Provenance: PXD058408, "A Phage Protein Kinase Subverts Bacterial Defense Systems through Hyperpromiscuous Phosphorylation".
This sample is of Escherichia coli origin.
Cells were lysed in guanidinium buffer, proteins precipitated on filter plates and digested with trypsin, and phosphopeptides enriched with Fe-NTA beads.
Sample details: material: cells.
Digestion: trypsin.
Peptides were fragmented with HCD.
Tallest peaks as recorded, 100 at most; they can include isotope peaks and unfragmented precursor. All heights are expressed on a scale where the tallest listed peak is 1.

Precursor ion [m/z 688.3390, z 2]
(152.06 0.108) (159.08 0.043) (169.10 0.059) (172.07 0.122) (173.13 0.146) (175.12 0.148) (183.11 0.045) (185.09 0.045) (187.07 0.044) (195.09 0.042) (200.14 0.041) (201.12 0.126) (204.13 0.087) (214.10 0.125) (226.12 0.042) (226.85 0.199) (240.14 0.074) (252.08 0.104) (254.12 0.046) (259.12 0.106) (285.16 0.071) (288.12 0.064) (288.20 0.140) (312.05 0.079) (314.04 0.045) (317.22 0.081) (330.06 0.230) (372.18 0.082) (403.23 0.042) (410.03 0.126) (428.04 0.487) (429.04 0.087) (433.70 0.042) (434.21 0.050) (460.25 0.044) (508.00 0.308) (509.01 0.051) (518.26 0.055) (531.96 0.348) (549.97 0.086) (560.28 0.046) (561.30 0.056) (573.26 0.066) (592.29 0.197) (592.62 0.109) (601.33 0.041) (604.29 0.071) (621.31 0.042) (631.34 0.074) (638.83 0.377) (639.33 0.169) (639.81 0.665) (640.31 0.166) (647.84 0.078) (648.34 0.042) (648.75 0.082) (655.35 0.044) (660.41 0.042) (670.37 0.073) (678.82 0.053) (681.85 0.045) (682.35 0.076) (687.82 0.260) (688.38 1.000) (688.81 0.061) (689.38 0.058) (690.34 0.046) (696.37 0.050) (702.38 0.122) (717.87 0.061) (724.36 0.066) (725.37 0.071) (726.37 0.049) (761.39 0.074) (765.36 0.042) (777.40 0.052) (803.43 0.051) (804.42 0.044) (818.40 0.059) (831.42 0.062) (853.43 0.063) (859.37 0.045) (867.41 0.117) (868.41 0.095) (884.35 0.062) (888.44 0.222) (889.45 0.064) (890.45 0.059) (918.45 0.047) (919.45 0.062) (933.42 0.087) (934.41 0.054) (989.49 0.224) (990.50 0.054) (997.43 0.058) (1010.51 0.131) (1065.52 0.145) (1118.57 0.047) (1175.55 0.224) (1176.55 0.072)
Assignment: VTGETGEAIDDLR, firm
Mods: none
Calculated mass: 1374.6627 Da
Precursor mass error: +0.6 ppm
Cleavages seen: 10 of 12
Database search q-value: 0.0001
Species: Escherichia coli
Neutral mass: 1374.663 Da
Residues whose order the peaks leave open: V1-T2, G3-E4
Annotated peaks:
  1175.55 y11
  989.49 y9
  888.44 y8
  175.12 y1
  173.13 a2
  288.20 y2
  201.12 b2
  702.38 y6
  240.14 b3-H2O
  631.34 y5
  1176.55 y11 isotope
  889.45 y8 isotope
  831.42 y7
  890.45 y8 2nd isotope
  518.26 y4
  990.50 y9 isotope
  183.11 b2-H2O
  403.23 y3